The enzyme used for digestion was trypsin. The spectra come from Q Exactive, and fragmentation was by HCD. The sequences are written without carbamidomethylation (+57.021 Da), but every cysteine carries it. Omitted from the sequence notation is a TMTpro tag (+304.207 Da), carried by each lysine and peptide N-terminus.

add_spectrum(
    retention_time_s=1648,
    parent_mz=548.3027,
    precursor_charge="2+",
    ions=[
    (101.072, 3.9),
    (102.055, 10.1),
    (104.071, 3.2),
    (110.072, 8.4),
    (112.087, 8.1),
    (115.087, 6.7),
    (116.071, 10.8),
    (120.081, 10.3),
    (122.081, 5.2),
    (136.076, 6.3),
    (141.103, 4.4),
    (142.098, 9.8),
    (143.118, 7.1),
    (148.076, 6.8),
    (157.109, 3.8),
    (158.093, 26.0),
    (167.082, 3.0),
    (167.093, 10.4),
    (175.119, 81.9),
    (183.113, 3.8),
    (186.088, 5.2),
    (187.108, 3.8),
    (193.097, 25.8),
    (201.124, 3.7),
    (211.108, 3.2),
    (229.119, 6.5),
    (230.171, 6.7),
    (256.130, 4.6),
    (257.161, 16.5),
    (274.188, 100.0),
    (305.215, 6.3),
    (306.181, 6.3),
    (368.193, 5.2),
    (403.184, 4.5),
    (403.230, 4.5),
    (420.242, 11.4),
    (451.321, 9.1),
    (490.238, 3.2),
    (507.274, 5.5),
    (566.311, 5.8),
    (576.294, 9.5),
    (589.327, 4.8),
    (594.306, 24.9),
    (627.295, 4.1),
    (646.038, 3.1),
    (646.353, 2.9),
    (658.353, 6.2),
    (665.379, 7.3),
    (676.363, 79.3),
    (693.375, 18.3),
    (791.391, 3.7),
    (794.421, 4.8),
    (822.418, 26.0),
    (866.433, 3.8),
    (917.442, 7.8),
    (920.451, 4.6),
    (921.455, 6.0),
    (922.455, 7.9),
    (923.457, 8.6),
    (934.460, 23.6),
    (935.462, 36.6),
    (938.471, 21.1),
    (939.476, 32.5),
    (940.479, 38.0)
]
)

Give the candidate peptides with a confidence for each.
#1 DSSVEVR (confidence 99%)

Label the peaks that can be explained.
| m/z | ion |
|---|---|
| 175.119 | y1 +R |
| 274.188 | y2 +V |
| 403.230 | y3 +E |
| 589.327 | y5 +SV |
| 676.363 | y6 +S |
| 420.242 | b1 +D |
| 507.274 | b2 +S |
| 594.306 | b3 +S |
| 693.375 | b4 +V |
| 822.418 | b5 +E |
| 157.109 | y1-H2O |
| 158.093 | y1-NH3 |
| 257.161 | y2-NH3 |
| 658.353 | y6-H2O |
| 576.294 | b3-H2O |
| 566.311 | a3 |
| 665.379 | a4 |
| 794.421 | a5 |
| 187.108 | int. SV |
| 201.124 | int. VE-CO |
| 211.108 | int. VE-H2O |
| 229.119 | int. VE |
| 403.184 | int. SSVE |
| 102.055 | Imm-E |
| 112.087 | Imm-R-NH3 |
| 305.215 | intact tag |

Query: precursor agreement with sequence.
The computed m/z is 548.3019; the error is therefore +1.5 ppm.